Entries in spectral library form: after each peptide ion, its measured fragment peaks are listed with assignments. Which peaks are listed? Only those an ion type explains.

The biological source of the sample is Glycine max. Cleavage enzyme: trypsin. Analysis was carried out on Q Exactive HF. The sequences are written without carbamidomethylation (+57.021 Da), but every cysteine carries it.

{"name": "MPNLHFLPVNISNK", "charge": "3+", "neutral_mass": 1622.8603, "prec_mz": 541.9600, "msms": [[120.081, 99, "imm F"], [129.102, 100, "y1-H2O"], [130.086, 31, "y1-NH3"], [147.113, 55, "y1"], [261.155, 19, "y2"], [311.171, 26, "internal PVN"], [325.186, 12, "internal PNL"], [348.187, 22, "y3"], [398.217, 9, "internal LHF"], [424.256, 10, "internal LPVN"], [434.251, 9, "y8-NH3 2+"], [461.273, 12, "y4"], [462.244, 17, "internal PNLH"], [575.318, 21, "y5"], [593.285, 27, "b5"], [609.315, 20, "internal PNLHF"], [674.386, 9, "y6"], [722.403, 21, "internal PNLHFL"], [771.436, 41, "y7"], [853.443, 9, "b7"]]}
Conf.: 99%

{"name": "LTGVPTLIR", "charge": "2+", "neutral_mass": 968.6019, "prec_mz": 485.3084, "msms": [[70.066, 20, "imm P"], [72.082, 23, "imm V"], [74.061, 6, "imm T"], [86.097, 100, "imm L/I"], [158.092, 2, "y1-NH3"], [159.076, 3, "internal TG"], [175.119, 17, "y1"], [181.097, 2, "internal PT-H2O"], [187.144, 25, "a2"], [197.128, 10, "b2-H2O"], [199.107, 4, "internal PT"], [215.139, 22, "b2"], [244.166, 2, "a3"], [254.149, 33, "b3-H2O"], [258.143, 4, "internal TGV"], [271.176, 2, "y2-NH3"], [272.160, 8, "b3"], [294.182, 4, "internal PTL-H2O"], [300.195, 2, "y5 2+"], [312.193, 4, "internal PTL"], [401.289, 2, "y3"], [425.274, 2, "internal PTLI"], [502.333, 3, "y4"], [581.379, 2, "y5-H2O"], [582.365, 5, "y5-NH3"], [599.386, 65, "y5"], [755.476, 25, "y7"], [856.523, 6, "y8"]]}
Conf.: 99%

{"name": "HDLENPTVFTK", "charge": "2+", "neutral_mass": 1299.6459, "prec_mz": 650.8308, "msms": [[110.072, 100, "imm H"], [120.081, 22, "imm F"], [129.102, 22, "y1-H2O"], [130.086, 14, "y1-NH3"], [147.113, 27, "y1"], [201.123, 4, "internal TV"], [221.128, 5, "internal FT-CO"], [225.100, 3, "a2"], [230.150, 7, "y2-H2O"], [235.082, 3, "b2-H2O"], [248.161, 27, "y2"], [249.123, 3, "internal FT"], [253.093, 52, "b2"], [348.165, 10, "b3-H2O"], [366.178, 7, "b3"], [395.180, 17, "b7-H2O 2+"], [395.229, 23, "y3"], [444.715, 3, "b8-H2O 2+"], [472.204, 3, "internal DLEN"], [494.299, 5, "y4"], [495.220, 9, "b4"], [592.237, 3, "b5-NH3"], [609.262, 21, "b5"], [692.399, 12, "y6"], [789.350, 10, "b7-H2O"], [790.343, 3, "b7-NH3"], [806.439, 4, "y7"], [878.430, 3, "a8"], [888.426, 5, "b8-H2O"], [906.432, 9, "b8"], [935.474, 3, "y8"], [1163.588, 6, "y10"]]}
Conf.: 99%

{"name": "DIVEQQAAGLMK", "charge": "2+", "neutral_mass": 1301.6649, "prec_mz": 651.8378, "msms": [[101.071, 12, "imm Q"], [102.055, 6, "imm E"], [104.053, 5, "imm M"], [129.066, 4, "internal AG"], [129.102, 24, "y1-H2O"], [130.086, 11, "y1-NH3"], [143.118, 5, "internal GL-CO"], [147.113, 21, "y1"], [171.113, 5, "internal GL"], [201.123, 100, "a2"], [229.118, 60, "b2"], [240.097, 8, "internal EQ-H2O"], [258.108, 4, "internal EQ"], [278.152, 11, "y2"], [328.189, 7, "b3"], [357.176, 5, "internal VEQ"], [373.190, 4, "internal AGLM"], [448.259, 12, "y4"], [519.296, 12, "y5"], [590.331, 14, "y6"], [701.369, 7, "y7-NH3"], [718.391, 9, "y7"], [829.429, 8, "y8-NH3"], [846.447, 10, "y8"], [957.477, 4, "y9-H2O"], [975.496, 12, "y9"], [1074.552, 6, "y10"]]}
Conf.: 99%

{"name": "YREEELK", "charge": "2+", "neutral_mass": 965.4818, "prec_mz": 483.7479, "msms": [[84.045, 4, "imm E-H2O"], [84.081, 65, "imm K-NH3"], [86.097, 70, "imm L/I"], [101.108, 4, "imm K"], [102.055, 16, "imm E"], [129.102, 78, "y1-H2O"], [130.086, 67, "y1-NH3"], [136.075, 18, "imm Y"], [147.113, 92, "y1"], [242.186, 4, "y2-H2O"], [243.168, 1, "y2-NH3"], [260.196, 39, "y2"], [303.145, 9, "b2-NH3"], [320.171, 5, "b2"], [371.227, 2, "y3-H2O"], [389.240, 1, "y3"], [421.217, 1, "a3"], [432.183, 1, "b3-NH3"], [449.213, 4, "b3"], [550.261, 7, "a4"], [561.232, 2, "b4-NH3"], [578.255, 26, "b4"], [647.321, 2, "y5"], [679.302, 29, "a5"], [690.268, 2, "b5-NH3"], [707.298, 100, "b5"], [792.388, 17, "a6"], [820.384, 17, "b6"]]}
Conf.: 99%